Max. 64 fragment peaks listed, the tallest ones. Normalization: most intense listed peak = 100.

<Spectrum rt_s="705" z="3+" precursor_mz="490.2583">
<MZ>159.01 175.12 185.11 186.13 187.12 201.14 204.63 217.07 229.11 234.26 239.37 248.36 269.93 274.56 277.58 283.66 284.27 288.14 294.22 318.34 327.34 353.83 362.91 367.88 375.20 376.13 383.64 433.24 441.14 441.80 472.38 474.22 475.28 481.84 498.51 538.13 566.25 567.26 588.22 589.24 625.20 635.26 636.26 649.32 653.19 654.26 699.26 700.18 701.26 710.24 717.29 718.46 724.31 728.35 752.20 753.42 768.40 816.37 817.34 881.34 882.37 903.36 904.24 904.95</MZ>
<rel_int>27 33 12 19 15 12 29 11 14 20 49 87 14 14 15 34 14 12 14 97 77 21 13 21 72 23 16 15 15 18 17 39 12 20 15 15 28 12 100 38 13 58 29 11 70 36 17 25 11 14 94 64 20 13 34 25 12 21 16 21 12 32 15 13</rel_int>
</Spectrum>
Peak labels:
- 175.12: y1
- 288.14: y2
- 375.20: y3
- 474.22: y4
- 588.22: y5
- 717.29: y6
- 816.37: y7
- 903.36: y8
- 204.63: b3++
- 248.36: b4++
- 566.25: b5
- 283.66: b5++
- 653.19: b6
- 327.34: b6++
- 752.20: b7
- 881.34: b8
- 441.14: b8++
- 376.13: y3 M+1
- 475.28: y4 M+1
- 567.26: b5 M+1
- 589.24: y5 M+1
- 654.26: b6 M+1
- 882.37: b8 M+1
- 904.24: y8 M+1
Top candidate: RHNSASVENVSLR
Conf.: almost certain, 99%
Competing matches: none close
PTMs: none
Elemental formula: C59H101N23O21
Calculated monoisotopic mass: 1467.7542 Da
Precursor mass error: -0.8 ppm
Backbone bonds with an ion: 10 of 12
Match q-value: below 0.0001
From protein: Insulin receptor substrate 2 (IRS2, Q9Y4H2)
Precursor neutral mass: 1467.753 Da

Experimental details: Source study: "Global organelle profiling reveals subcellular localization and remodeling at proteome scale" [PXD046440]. Organisms in this study: Homo sapiens and Human coronavirus OC43. The sample: strain: HEK293; material: cells. Proteolytic enzyme: trypsin. Instrument: Orbitrap Fusion Lumos, HCD. Fragment masses are of low resolution, good to about 0.5 m/z.